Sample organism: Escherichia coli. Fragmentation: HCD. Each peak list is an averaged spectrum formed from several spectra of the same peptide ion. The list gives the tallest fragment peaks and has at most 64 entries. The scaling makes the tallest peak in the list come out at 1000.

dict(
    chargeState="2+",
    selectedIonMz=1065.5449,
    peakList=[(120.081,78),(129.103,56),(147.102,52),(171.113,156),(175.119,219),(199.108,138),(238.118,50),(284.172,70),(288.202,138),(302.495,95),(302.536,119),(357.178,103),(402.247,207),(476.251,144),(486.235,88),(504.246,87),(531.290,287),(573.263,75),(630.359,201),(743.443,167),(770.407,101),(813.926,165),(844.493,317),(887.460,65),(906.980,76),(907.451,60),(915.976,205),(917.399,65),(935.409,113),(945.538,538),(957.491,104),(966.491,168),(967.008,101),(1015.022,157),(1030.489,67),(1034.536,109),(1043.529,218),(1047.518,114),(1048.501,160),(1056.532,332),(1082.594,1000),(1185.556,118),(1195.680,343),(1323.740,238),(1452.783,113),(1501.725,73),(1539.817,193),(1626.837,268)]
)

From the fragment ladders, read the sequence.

The precursor at m/z 1065.5449 with charge 2+ has a neutral mass of 2129.075 Da.

y ions: C-terminus first, starting mass water plus a proton (19.018):
y1 175.119: +156.101 = R
y2 288.202: +113.083 = L/I
y3 402.247: +114.045 = N
y4 531.290: +129.043 = E
y5 630.359: +99.069 = V
y6 743.443: +113.084 = L/I
y7 844.493: +101.050 = T
y8 945.538: +101.045 = T
y9 1082.594: +137.056 = H
y10 1195.680: +113.086 = L/I
y11 1323.740: +128.060 = Q
y12 1452.783: +129.043 = E
y13 1539.817: +87.034 = S
y14 1626.837: +87.020 = S
What remains between the final y ion and the whole peptide (MH+)? 503.25 = an unassigned stretch

b ions read from the N-terminal end; the starting point is a proton (1.007):
b2 199.108: +198.101 = a gap (could be P + T, in either order)
b4 357.178: +158.070 = a gap (could be A + S, or G + T, in either order)
b5 504.246: +147.068 = F
b 935.409: +431.163 = an unassigned stretch
b 1048.501: +113.092 = L/I
b 1185.556: +137.055 = H

That gives (198.101 Da)(158.070 Da)FSSEQLHTTLVENLR; these steps do not settle the rest. I and L are not distinguished.

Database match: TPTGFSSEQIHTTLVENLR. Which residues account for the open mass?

- TP: calculated 198.100, observed 198.101
- TG: calculated 158.069, observed 158.070
The peptide's calculated mass is 2129.075 Da.

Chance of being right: 99%
What each peak is: 120.081 = imm F; 171.113 = a2+; 175.119 = y1+; 199.108 = b2+; 288.202 = y2+; 357.178 = b4+; 402.247 = y3+; 476.251 = a5+; 486.235 = b5-H2O+; 504.246 = b5+; 531.290 = y4+; 573.263 = b6-H2O+; 630.359 = y5+; 743.443 = y6+; 770.407 = y13++; 813.926 = y14++; 844.493 = y7+; 887.460 = y15++; 907.451 = y16-NH3++; 915.976 = y16++; 917.399 = b9-H2O+; 935.409 = b9+; 945.538 = y8+; 957.491 = y17-H2O++; 966.491 = y17++; 967.008 = y17++ isotope; 1015.022 = y18++; 1030.489 = b10-H2O+; 1048.501 = b10+; 1056.532 = prec-H2O++; 1082.594 = y9+; 1185.556 = b11+; 1195.680 = y10+; 1323.740 = y11+; 1452.783 = y12+; 1539.817 = y13+; 1626.837 = y14+